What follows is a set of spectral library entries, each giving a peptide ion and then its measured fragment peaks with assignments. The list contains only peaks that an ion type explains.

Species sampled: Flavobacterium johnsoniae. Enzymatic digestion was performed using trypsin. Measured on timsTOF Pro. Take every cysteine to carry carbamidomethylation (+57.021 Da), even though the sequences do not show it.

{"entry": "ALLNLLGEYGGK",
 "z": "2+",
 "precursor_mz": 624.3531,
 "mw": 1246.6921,
 "mz_values": [261.152, 298.210, 341.219, 395.231, 412.255, 413.239, 424.219, 497.342, 508.315, 525.343, 532.294, 553.257, 588.834, 592.267, 610.281, 705.362, 723.365, 836.452, 950.498, 1045.563, 1063.573],
 "intensity_values": [2.4, 10.6, 9.0, 8.6, 28.8, 3.0, 27.5, 12.1, 17.9, 33.2, 8.0, 7.3, 2.5, 2.4, 100.0, 3.3, 96.1, 37.5, 65.3, 12.8, 45.9],
 "ion": ["y3+", "b3+", "int. LLN", "b4-NH3+", "b4+", "int. LLGE", "y4+", "a5+", "b5-NH3+", "b5+", "y10++", "y5+", "y11++", "y6-H2O+", "y6+", "y7-H2O+", "y7+", "y8+", "y9+", "y10-H2O+", "y10+"]}
Certainty: very strong